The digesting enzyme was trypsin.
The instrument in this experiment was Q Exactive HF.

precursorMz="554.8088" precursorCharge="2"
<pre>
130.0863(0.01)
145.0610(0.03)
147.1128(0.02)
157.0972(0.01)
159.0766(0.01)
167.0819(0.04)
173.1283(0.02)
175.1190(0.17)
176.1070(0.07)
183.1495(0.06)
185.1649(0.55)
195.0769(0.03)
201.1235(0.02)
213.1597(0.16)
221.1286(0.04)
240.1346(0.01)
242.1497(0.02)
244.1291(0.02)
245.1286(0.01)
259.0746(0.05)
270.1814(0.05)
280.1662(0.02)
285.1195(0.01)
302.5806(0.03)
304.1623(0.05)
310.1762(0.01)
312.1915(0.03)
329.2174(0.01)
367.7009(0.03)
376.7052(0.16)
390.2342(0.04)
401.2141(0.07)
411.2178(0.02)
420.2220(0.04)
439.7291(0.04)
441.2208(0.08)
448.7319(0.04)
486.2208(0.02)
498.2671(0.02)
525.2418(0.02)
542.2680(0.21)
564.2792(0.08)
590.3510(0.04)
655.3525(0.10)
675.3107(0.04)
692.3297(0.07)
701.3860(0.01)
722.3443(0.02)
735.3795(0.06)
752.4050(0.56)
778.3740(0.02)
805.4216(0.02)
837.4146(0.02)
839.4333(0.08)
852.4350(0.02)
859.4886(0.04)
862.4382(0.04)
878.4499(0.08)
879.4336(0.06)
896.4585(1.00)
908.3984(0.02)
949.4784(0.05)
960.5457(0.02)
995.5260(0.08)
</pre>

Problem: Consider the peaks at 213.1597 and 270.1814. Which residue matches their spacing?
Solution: A gap of 57.0217 fits glycine (G), residue mass 57.0215.

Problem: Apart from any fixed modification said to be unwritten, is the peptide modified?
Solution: No, none.

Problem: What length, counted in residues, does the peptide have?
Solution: 10 residues long.

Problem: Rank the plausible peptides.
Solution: LVGSPLTHER
Assignment confidence: 99%

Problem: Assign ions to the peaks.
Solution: 145.0610 internal-GS, 157.0972 internal-VG, 175.1190 y1, 185.1649 a2, 213.1597 b2, 244.1291 internal-VGS, 270.1814 b3, 304.1623 y2, 312.1915 internal-PLT, 367.7009 y6-H2O++, 376.7052 y6++, 411.2178 y7-H2O++, 420.2220 y7++, 439.7291 y8-H2O++, 441.2208 y3, 448.7319 y8++, 498.2671 y9++, 525.2418 y4-NH3, 542.2680 y4, 655.3525 y5, 735.3795 y6-NH3, 752.4050 y6, 839.4333 y7, 878.4499 y8-H2O, 879.4336 y8-NH3, 896.4585 y8, 995.5260 y9

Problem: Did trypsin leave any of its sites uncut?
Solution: None.

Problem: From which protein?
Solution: Amine oxidase domain-containing protein (KK1_025994, A0A151SBF7), residues 353 to 362.

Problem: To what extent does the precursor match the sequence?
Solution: Expected m/z 554.8091; deviation -0.5 ppm.